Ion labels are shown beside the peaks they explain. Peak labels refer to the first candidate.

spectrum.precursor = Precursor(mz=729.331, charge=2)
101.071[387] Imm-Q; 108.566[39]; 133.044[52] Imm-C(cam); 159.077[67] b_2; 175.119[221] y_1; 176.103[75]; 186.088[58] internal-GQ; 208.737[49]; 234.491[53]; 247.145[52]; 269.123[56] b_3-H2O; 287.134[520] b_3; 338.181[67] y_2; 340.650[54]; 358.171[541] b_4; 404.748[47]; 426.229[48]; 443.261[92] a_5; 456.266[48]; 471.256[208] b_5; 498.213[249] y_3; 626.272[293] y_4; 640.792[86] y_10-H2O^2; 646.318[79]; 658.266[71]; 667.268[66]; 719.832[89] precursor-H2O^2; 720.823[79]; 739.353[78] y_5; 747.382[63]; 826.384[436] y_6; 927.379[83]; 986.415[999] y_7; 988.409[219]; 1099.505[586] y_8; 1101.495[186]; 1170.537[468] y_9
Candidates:
- TGQALC[Carbamidomethyl]SLQC[Carbamidomethyl]YR isolated at M+1 - fairly confident
Modifications: carbamidomethylation on C6 and carbamidomethylation on C10
Molecular formula: C59H97N19O20S2
Share of listed intensity explained: 81%
Species: Homo sapiens
Neutral mass: 1456.647 Da (M+1 peak)

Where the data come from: The specimen is from Homo sapiens. The proteins had been digested by trypsin. Note that fragmentation was by HCD.